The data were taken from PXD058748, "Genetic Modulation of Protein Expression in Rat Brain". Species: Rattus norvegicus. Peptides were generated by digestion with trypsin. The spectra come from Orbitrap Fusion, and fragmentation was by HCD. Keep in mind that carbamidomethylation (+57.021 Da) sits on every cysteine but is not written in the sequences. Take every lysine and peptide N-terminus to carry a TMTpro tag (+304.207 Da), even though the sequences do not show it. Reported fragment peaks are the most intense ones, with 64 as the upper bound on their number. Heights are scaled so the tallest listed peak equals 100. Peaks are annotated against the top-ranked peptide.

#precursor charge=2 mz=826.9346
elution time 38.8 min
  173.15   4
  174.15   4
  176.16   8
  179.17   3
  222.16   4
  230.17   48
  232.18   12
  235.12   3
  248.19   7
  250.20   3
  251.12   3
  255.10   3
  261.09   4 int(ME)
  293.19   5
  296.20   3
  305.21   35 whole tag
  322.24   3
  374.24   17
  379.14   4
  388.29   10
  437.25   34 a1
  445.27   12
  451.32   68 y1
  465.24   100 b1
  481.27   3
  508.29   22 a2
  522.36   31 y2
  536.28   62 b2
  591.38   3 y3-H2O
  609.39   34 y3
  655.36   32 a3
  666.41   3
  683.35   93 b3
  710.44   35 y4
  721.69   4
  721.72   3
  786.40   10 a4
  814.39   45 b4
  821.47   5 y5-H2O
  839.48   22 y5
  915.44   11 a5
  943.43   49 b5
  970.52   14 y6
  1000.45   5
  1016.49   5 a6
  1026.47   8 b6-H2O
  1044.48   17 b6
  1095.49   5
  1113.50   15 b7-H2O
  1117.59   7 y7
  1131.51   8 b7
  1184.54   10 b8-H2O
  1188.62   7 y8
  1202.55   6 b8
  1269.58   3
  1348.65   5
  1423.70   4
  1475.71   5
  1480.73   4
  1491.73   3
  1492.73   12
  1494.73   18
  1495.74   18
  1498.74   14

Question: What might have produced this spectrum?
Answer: CAFMETSAK [0.99]